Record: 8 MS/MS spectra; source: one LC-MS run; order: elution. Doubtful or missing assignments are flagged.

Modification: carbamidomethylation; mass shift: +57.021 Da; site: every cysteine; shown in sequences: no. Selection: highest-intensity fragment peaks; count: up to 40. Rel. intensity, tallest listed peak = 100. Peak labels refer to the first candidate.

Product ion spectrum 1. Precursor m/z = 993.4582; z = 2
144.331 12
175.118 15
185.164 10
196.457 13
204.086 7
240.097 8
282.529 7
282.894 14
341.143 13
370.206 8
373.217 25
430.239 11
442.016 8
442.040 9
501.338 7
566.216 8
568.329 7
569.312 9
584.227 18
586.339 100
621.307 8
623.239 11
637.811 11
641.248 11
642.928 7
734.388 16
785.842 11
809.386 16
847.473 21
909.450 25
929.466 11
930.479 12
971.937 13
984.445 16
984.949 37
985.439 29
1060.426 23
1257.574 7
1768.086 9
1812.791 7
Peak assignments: no ion series assigned
Proposed peptide: no reliable match
Measured neutral mass: 1984.902 Da

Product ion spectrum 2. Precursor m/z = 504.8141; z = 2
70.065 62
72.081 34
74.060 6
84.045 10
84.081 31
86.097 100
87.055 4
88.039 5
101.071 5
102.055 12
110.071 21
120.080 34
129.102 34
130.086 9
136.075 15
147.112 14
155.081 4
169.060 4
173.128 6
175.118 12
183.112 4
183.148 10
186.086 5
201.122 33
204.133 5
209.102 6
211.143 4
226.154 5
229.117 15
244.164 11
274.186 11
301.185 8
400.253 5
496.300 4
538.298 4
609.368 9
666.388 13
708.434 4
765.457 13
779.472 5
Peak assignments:
| m/z | ion |
|---|---|
| 70.07 | imm P |
| 72.08 | imm V |
| 74.06 | imm T |
| 84.08 | imm K-NH3 |
| 86.10 | imm L/I |
| 175.12 | y1 |
| 274.19 | y2 |
| 496.30 | parent-NH3²⁺ |
| 779.47 | y7 |
Proposed peptide: KTPPPTLVR (very weak, 35%); TKLRISYK (very weak, 35%)
Different peptides fit this precursor.
Measured neutral mass: 1007.614 Da

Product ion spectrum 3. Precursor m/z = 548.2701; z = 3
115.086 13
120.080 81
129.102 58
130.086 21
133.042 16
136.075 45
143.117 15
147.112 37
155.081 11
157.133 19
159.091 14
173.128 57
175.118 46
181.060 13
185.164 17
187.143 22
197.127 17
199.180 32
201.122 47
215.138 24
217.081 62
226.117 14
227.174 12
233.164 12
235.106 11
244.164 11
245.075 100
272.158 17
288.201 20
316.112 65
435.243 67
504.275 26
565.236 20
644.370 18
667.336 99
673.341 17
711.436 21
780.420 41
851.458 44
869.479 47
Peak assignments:
| m/z | ion |
|---|---|
| 120.08 | imm F |
| 129.10 | y1-H2O |
| 130.09 | y1-NH3 |
| 136.08 | imm Y |
| 147.11 | y1 |
| 215.14 | a2 |
| 272.16 | int. SAL |
| 316.11 | int. EEG |
| 667.34 | y5 |
| 780.42 | y6 |
| 851.46 | y7 |
Proposed peptide: LEEGFESALKDYNK (strong, 85%)
Formula: C73H111N17O26 | Precursor error: -0.1 ppm | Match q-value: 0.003 | Protein match: Dynein axonemal heavy chain 11 (DNAH11, A0A671UKR5) | Measured neutral mass: 1641.788 Da

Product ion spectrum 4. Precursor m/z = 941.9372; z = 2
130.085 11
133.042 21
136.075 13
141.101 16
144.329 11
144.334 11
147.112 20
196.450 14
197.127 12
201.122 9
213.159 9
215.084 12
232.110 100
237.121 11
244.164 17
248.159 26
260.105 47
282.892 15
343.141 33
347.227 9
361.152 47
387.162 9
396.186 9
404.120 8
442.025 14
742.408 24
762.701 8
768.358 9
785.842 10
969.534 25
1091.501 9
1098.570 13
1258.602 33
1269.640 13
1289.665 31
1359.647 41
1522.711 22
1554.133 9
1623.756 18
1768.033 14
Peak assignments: no ion series assigned
Proposed peptide: no confident match
Measured neutral mass: 1881.860 Da

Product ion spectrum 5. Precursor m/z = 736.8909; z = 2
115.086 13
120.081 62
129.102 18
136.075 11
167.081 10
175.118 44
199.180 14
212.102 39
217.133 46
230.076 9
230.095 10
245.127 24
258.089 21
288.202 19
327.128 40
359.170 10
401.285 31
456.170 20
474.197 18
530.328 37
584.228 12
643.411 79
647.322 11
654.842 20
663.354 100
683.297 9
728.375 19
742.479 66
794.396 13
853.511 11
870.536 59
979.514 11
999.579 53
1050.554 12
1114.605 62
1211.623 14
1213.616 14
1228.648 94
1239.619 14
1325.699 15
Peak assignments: no ion series assigned
Proposed peptide: not identified
Measured neutral mass: 1471.767 Da

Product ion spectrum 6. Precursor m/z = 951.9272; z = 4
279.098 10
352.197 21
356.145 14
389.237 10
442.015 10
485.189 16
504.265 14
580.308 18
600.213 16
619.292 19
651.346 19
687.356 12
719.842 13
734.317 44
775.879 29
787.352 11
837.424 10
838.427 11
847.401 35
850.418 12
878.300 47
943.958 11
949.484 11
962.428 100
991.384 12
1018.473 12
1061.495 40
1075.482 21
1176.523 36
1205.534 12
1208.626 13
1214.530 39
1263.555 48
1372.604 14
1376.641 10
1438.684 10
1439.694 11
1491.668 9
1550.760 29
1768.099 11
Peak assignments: no ion series assigned
Proposed peptide: no confident match
Measured neutral mass: 3803.680 Da

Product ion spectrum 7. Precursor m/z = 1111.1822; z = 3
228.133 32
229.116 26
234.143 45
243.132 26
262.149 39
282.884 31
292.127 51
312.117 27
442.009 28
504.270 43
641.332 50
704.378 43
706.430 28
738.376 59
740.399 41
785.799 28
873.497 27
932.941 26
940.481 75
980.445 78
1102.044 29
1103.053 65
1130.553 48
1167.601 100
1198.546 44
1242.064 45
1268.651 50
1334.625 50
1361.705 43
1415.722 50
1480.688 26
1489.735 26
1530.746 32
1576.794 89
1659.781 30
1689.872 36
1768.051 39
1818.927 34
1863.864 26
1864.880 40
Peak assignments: no ion series assigned
Proposed peptide: no reliable match
Measured neutral mass: 3330.525 Da

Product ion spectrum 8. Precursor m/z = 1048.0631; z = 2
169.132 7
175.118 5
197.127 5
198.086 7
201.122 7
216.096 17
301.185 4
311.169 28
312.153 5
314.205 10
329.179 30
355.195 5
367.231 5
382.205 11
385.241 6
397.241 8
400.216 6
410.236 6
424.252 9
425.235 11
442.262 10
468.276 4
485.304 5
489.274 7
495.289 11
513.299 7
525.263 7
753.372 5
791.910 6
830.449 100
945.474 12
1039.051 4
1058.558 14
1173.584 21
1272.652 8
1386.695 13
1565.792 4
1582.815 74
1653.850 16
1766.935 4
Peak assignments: no ion series assigned
Proposed peptide: unassigned
Measured neutral mass: 2094.112 Da

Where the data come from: The sample was taken from Sparus aurata. Sample details: material: skin mucus; treatment: hypoxia. Enzymatic digestion was performed using trypsin. Spectrometer: Q Exactive.